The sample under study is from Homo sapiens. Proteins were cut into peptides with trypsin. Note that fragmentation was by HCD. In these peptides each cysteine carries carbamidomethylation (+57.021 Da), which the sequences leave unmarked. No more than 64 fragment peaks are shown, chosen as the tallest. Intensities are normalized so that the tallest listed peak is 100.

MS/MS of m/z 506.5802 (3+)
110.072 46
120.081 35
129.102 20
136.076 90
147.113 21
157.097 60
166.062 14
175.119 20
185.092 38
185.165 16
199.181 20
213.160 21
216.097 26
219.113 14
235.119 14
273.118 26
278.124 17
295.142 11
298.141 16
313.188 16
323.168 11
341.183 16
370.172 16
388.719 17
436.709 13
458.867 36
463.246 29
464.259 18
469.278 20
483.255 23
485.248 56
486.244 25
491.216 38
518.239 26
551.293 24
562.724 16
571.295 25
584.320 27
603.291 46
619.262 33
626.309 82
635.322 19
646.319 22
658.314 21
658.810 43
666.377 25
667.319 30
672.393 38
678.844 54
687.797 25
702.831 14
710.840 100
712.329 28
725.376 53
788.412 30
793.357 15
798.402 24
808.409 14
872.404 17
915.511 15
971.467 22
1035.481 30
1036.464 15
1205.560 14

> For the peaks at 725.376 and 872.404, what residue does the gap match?
That is a gap of 147.028, so it matches methionine (M) with oxidation (residue mass 147.035).

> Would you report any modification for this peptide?
Yes (oxidation on M7).

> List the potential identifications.
1. PSQGIYM[Oxidation]VYCRK (prob. 0.99)

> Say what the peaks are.
129.102 → y1-18
136.076 → imm. Y
147.113 → y1
157.097 → a2
185.092 → b2
216.097 → int(SQ)
273.118 → int(SQG)
295.142 → b3-18
370.172 → b4
436.709 → y6^2+
463.246 → y3
483.255 → b5
485.248 → p-64^3+
486.244 → y7-64^2+
518.239 → y7^2+
571.295 → y9-64^2+
603.291 → y9^2+
626.309 → y4
635.322 → y10-64^2+
646.319 → b6
658.810 → y10-17^2+
667.319 → y10^2+
678.844 → y11-64^2+
710.840 → y11^2+
725.376 → y5
793.357 → b7
808.409 → y6-64
872.404 → y6
1035.481 → y7